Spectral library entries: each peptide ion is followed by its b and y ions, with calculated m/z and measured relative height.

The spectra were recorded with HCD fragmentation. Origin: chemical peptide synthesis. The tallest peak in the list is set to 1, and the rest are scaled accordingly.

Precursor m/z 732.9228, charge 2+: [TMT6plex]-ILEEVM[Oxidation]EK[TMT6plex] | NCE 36
343.254=1.000 "b1";
376.276=0.478 "y1";
456.338=0.554 "b2";
505.318=0.315 "y2";
585.381=0.598 "b3";
652.354=0.141 "y3";
714.424=0.989 "b4";
751.422=0.120 "y4";
813.492=0.652 "b5";
880.465=0.120 "y5";
960.527=0.065 "b6";
1009.507=0.120 "y6";
1089.570=0.087 "b7";
1122.591=0.217 "y7"

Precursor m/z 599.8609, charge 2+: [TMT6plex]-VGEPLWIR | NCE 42
175.119=1.000 "y1";
288.203=0.120 "y2";
294.187=0.010 "y4²⁺";
329.239=0.290 "b1";
386.260=0.200 "b2";
474.282=0.090 "y3";
515.303=0.960 "b3";
587.366=0.020 "y4";
612.355=0.260 "b4";
684.419=0.710 "y5";
725.440=0.730 "b5";
813.462=0.020 "y6";
870.483=0.270 "y7";
911.519=0.160 "b6"

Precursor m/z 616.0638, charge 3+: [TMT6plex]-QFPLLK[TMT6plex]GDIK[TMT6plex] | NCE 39
120.081=0.020 "imm(F)";
358.229=0.950 "b1";
376.276=0.270 "y1";
489.360=0.780 "y2";
505.297=0.620 "b2";
509.837=0.170 "y5²⁺";
566.379=0.170 "y6²⁺";
593.392=0.180 "b6²⁺";
602.350=0.040 "b3";
604.387=0.070 "y3";
621.902=0.050 "b7²⁺";
622.921=0.070 "y7²⁺";
661.408=0.330 "y4";
671.447=1.000 "y8²⁺";
679.416=0.620 "b8²⁺";
715.434=0.120 "b4";
735.958=0.050 "b9²⁺";
744.981=0.570 "y9²⁺";
828.518=0.100 "b5";
1018.666=0.050 "y5";
1131.750=0.030 "y6";
1185.776=0.060 "b6";
1341.887=0.010 "y8"

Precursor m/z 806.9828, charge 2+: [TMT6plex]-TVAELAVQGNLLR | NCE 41
175.119=0.820 "y1";
288.203=0.120 "y2";
331.218=0.840 "b1";
401.287=0.100 "y3";
430.286=0.470 "b2";
501.323=0.400 "b3";
515.330=0.050 "y4";
572.352=0.160 "y5";
630.366=1.000 "b4";
700.410=0.140 "y6";
743.450=0.650 "b5";
799.478=0.140 "y7";
814.487=0.910 "b6";
870.516=0.230 "y8";
913.556=0.270 "b7";
983.600=0.330 "y9";
1041.614=0.070 "b8";
1098.636=0.040 "b9";
1112.642=0.150 "y10";
1183.679=0.320 "y11";
1212.679=0.050 "b10";
1282.748=0.220 "y12";
1325.763=0.010 "b11"